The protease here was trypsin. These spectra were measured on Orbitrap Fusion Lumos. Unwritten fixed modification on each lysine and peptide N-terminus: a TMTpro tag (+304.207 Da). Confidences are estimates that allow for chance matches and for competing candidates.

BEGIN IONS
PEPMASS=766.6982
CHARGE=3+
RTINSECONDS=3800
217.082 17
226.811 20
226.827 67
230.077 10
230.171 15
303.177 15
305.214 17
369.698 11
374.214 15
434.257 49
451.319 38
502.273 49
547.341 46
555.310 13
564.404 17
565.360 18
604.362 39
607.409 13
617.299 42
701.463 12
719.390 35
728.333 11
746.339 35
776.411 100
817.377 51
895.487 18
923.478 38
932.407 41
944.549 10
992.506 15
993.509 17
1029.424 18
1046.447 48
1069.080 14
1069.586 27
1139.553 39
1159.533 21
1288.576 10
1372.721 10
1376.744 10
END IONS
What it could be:
* EIGN(deam)GFSELNDAEDQAQR [99%]
Theoretical neutral mass: 2297.0732 Da
Share of listed intensity explained: 73%
Bonds covered: 16 of 17
Neutral mass: 2297.073 Da
Order not shown by the fragments: Q17-R18
Peak assignments: int. SE (217.082); int. ND (230.077); y(2) (303.177); tag ion (305.214); y(3) (374.214); b(1) (434.257); y(4) (502.273); b(2) (547.341); b(3) (604.362); y(5) (617.299); b(4) (719.390); y(6)-H2O (728.333); y(6) (746.339); b(5) (776.411); y(7) (817.377); a(6) (895.487); b(6) (923.478); y(8) (932.407); b(7)-H2O (992.506); b(7)-H2O isotope (993.509); y(9)-NH3 (1029.424); y(9) (1046.447); b(8) (1139.553); y(10) (1159.533); y(11) (1288.576)